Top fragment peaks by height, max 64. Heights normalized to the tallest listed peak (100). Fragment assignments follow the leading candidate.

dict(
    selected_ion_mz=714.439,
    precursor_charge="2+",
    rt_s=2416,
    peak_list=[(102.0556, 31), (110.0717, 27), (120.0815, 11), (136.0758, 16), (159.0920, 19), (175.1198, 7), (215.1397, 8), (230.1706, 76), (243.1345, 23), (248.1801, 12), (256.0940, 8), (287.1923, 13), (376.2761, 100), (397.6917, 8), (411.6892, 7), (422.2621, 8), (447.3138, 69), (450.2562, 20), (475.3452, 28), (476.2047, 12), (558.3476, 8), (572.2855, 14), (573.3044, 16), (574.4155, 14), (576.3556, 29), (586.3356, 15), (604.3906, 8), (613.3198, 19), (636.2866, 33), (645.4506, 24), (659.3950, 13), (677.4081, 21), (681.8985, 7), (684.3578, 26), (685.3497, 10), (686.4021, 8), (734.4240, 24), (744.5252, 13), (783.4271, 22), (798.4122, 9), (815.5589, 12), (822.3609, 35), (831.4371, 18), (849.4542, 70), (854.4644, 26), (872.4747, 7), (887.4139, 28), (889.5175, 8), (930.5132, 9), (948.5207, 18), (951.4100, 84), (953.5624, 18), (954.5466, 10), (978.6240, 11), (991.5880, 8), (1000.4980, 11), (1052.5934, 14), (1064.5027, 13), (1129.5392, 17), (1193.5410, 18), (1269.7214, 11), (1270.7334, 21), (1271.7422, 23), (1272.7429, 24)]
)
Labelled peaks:
- 376.2761: y(1) +K(tmt)
- 475.3452: y(2) +V
- 574.4155: y(3) +V
- 645.4506: y(4) +A
- 744.5252: y(5) +V
- 815.5589: y(6) +A
- 978.6240: y(7) +Y
- 287.1923: b(1) +(tmt)-G
- 450.2562: b(2) +Y
- 613.3198: b(3) +Y
- 684.3578: b(4) +A
- 783.4271: b(5) +V
- 854.4644: b(6) +A
- 1052.5934: b(8) +VV
- 422.2621: a(2)
- 136.0758: immonium Y
- 230.1706: intact tag
Peptide call: (tmt)-GYYAVAVVK(tmt), very strong, 99%
Modifications: a TMT 6/10/11-plex tag on the N-terminus and a TMT 6/10/11-plex tag on K9
Chemical formula: C63[13C]8H112N12[15N]2O16
Calculated monoisotopic mass: 1426.8590 Da
Bonds covered: 8 of 8
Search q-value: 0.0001
Stretches of unproven order: none

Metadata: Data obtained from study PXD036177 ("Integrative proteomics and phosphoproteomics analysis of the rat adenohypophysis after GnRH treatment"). organism=Rattus norvegicus. Sample conditions: material: adenohypophysis; multiplexed conditions: negative control and GnRH (gonadorelin) treated. Digestion of the proteins employed trypsin. The measurements used Q Exactive HF as the mass spectrometer and HCD for fragmentation.